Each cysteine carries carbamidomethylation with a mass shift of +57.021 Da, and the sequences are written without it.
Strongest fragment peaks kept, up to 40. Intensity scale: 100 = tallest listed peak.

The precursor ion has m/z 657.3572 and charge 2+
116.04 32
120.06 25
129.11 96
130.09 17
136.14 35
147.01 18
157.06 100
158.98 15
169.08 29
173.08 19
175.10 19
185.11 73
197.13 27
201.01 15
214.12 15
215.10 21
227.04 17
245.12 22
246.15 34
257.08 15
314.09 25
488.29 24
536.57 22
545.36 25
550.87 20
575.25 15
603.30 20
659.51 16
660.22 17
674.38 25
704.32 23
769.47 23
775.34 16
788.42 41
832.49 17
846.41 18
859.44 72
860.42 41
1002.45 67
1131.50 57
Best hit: VPEQGYTKVPVP
Assignment confidence: 0.99
Precursor error: -2.2 ppm; Cleavages seen: 7 of 11; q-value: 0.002; Source protein: Small proline-rich protein 3 (SPRR3, Q9UBC9); Location: 133-144; Termini: one end was not made by the enzyme; Order taken from the database: V1-P2, E3-Q4, G5-Y6, K8-V9
Assignments:
116.04 32 y1
120.06 25 unassigned
129.11 96 unassigned
130.09 17 unassigned
136.14 35 Y immonium
147.01 18 unassigned
157.06 100 unassigned
158.98 15 unassigned
169.08 29 a2
173.08 19 unassigned
175.10 19 unassigned
185.11 73 unassigned
197.13 27 b2
201.01 15 unassigned
214.12 15 unassigned
215.10 21 y2
227.04 17 unassigned
245.12 22 unassigned
246.15 34 unassigned
257.08 15 unassigned
314.09 25 unassigned
488.29 24 unassigned
536.57 22 unassigned
545.36 25 unassigned
550.87 20 unassigned
575.25 15 unassigned
603.30 20 unassigned
659.51 16 unassigned
660.22 17 unassigned
674.38 25 b6
704.32 23 unassigned
769.47 23 unassigned
775.34 16 b7
788.42 41 unassigned
832.49 17 unassigned
846.41 18 unassigned
859.44 72 unassigned
860.42 41 y8
1002.45 67 b9
1131.50 57 unassigned

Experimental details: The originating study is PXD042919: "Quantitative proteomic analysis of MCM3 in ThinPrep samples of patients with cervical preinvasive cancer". The origin of the sample is Homo sapiens. The sample: material: cervical cytology cells (ThinPrep liquid-based sample); method: Orbitrap Fusion, DDA. Digestion enzyme: trypsin. MS2 resolution: low (0.5 m/z tolerance).